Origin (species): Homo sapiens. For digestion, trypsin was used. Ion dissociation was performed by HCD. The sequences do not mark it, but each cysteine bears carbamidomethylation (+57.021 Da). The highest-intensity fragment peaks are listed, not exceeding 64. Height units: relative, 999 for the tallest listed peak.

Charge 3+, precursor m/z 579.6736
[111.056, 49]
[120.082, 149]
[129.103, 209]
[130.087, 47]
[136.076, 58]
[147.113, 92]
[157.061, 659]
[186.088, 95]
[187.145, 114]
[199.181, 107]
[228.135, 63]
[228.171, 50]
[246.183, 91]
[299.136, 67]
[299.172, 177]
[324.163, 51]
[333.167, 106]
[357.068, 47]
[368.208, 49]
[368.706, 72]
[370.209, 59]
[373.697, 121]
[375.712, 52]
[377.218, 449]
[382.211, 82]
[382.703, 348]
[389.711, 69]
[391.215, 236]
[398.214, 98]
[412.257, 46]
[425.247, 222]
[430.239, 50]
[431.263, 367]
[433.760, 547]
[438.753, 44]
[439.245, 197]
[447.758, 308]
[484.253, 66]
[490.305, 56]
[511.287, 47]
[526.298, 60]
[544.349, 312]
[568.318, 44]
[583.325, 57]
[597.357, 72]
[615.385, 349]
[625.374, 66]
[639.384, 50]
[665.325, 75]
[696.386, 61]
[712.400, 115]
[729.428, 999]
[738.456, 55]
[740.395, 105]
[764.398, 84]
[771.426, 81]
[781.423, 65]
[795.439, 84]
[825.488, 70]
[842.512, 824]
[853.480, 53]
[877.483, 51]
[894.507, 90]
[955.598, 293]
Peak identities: 147.113 (y1), 246.183 (y2), 431.263 (y4), 544.349 (y5), 615.385 (y6), 729.428 (y7), 842.512 (y8), 955.598 (y9), 129.103 (y1-H2O), 130.087 (y1-NH3), 228.171 (y2-H2O), 712.400 (y7-NH3), 825.488 (y8-NH3), 665.325 (b6-H2O), 333.167 (b6-H2O++), 764.398 (b7-H2O), 382.703 (b7-H2O++), 877.483 (b8-H2O), 439.245 (b8-H2O++), 186.088 (int. NA), 228.135 (int. IN), 299.136 (int. PSN), 299.172 (int. INA), 370.209 (int. ALGQ), 412.257 (int. VKPS), 511.287 (int. PSNVL)
Best match: (ac)-DVKPSNVLINALGQVK
Posterior probability: 85%
Competing matches: none found
Calculated monoisotopic mass: 1735.9832 Da
Mass error: +9.0 ppm
Share of listed intensity explained: 53%
Backbone bonds with an ion: 8 of 15
Protein match: Dual specificity mitogen-activated protein kinase kinase 6 (MAP2K6, P52564)
Taxon: Homo sapiens
Precursor neutral mass: 1735.999 Da
Stretches of unproven order: D1-V7, G13-Q14